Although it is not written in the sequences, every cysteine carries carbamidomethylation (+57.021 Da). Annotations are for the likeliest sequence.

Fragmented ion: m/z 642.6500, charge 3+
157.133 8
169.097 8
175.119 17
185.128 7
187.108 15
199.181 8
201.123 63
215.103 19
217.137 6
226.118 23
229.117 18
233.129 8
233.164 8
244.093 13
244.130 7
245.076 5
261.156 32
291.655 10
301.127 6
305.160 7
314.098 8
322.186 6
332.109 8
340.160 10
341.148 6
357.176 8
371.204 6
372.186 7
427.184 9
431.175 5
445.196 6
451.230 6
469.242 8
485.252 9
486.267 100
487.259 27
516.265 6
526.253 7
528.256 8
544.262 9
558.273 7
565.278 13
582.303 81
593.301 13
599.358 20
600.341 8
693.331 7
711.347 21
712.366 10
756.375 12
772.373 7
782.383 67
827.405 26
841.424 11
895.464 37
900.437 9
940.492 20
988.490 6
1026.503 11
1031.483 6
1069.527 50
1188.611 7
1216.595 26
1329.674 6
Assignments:
- 175.119: y1 +R
- 322.186: y2 +F
- 485.252: y3 +Y
- 582.303: y4 +P
- 291.655: y4^2
- 711.347: y5 +E
- 782.383: y6 +A
- 895.464: y7 +L
- 1026.503: y8 +M
- 215.103: b2 +VD
- 431.175: b4 +ES
- 544.262: b5 +L
- 772.373: b7 +LD
- 900.437: b8 +Q
- 305.160: y2-17
- 565.278: y4-17
- 693.331: y5-18
- 526.253: b5-18
- 187.108: a2
- 516.265: a5
- 314.098: DES-18 internal
- 332.109: DES internal
- 357.176: LDQ internal
- 445.196: DESL internal
ID: VDESLLDQMLAEPYFR (99%)
Molecular formula: C86H132N20O28S
Precursor error: +2.1 ppm
Backbone bonds with an ion: 12 of 15
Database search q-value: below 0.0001
Source protein: Anhydro-N-acetylmuramic acid kinase (anmK, Q1LRC5)
Neutral mass: 1924.928 Da
Stretches of unproven order: V1-D2, E3-S4, L6-D7

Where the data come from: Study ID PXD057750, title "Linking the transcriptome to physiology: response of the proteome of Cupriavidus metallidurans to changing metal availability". Organism: Cupriavidus metallidurans CH34. Recorded for this sample: medium: Tris-buffered mineral salt medium with sodium gluconate. Enzymatic digestion was performed using trypsin. Acquisition details: instrument Orbitrap Exploris 480, fragmentation HCD.